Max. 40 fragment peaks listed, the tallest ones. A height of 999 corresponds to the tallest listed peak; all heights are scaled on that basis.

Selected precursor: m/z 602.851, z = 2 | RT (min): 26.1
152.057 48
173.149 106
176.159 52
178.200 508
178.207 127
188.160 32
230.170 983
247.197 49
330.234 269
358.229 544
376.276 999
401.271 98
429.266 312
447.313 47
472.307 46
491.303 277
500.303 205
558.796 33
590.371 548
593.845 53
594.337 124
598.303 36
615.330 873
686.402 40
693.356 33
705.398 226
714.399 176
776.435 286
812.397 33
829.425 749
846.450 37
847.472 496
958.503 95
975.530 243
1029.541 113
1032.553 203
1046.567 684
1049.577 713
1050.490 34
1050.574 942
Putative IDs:
1) (tmt)-QAADVDK(tmt) (confidence 99%)
Modifications: a TMT 6/10/11-plex tag on the N-terminus and a TMT 6/10/11-plex tag on K7 | Formula: C46[13C]8H91N11[15N]2O17 | Explained intensity: 64% | Backbone bonds with an ion: 6 of 6 | Protein match: Flavin reductase (NADPH) (Blvrb, Q923D2) | Position in protein: 57-63 | Protein's organism: Mus musculus | Order taken from the database: none
Marked peaks:
m/z 230.17: intact tag
m/z 330.23: a1
m/z 358.23: b1
m/z 376.28: y1
m/z 401.27: a2
m/z 429.27: b2
m/z 472.31: a3
m/z 491.30: y2
m/z 500.30: b3
m/z 590.37: y3
m/z 593.85: precursor-H2O²⁺
m/z 594.34: precursor-NH3²⁺
m/z 598.30: b4-NH3
m/z 615.33: b4
m/z 686.40: a5
m/z 705.40: y4
m/z 714.40: b5
m/z 776.44: y5
m/z 812.40: b6-NH3
m/z 829.43: b6
m/z 847.47: y6

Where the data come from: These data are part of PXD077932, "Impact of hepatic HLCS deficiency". The sample derives from Mus musculus. Recorded for this sample: run type: fraction series; material: liver; genotype: Hlcs floxed; time: 24 h fasted; tmt mix: eGFP-injected control and iCre-injected Hlcs liver knockout; fraction: 19. Digest: trypsin. Data were collected with HCD fragmentation on Orbitrap Fusion Lumos.